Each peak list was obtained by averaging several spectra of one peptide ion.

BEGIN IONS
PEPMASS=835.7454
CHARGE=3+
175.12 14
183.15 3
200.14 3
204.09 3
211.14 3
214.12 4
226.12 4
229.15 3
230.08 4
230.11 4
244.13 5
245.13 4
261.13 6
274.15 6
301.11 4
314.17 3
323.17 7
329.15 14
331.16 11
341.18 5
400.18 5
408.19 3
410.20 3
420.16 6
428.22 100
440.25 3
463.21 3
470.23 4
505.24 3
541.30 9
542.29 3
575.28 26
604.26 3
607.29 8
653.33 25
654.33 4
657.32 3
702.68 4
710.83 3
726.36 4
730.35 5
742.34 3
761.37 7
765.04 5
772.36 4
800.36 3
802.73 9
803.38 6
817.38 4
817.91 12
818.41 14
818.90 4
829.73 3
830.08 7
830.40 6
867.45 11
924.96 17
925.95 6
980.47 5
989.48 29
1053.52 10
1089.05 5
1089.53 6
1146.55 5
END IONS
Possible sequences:
- VNDAKEN[+0.9840]VLTDGIQTFPDRTDR (99%)
Molecular formula: C105H169N31O40 | Share of listed intensity explained: 46% | Cleavages seen: 13 of 21 | Organism: Escherichia coli | Order not fixed by the main ion series: G12-D18, R19-D21
Assigned peaks: y1 175.12, b2 214.12, y4^2+ 274.15, internal-NDA 301.11, b3 329.15, b4 400.18, internal-PDRT 470.23, y11^2+ 653.33, b6 657.32, y12^2+ 710.83, y19^3+ 726.36, y6-17 742.34, y13^2+ 761.37, b7 772.36, y21^3+ 802.73, y14^2+ 817.91, y14^2+ isotope 818.41, parent-18^3+ 829.73, parent-17^3+ 830.08, parent-17^3+ isotope 830.40, y15^2+ 867.45, y16^2+ 924.96, y17-18^2+ 980.47, y17^2+ 989.48, y18^2+ 1053.52, y19^2+ 1089.05, y19^2+ isotope 1089.53, y20^2+ 1146.55

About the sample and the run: Sample species: Escherichia coli. Note that fragmentation was by HCD.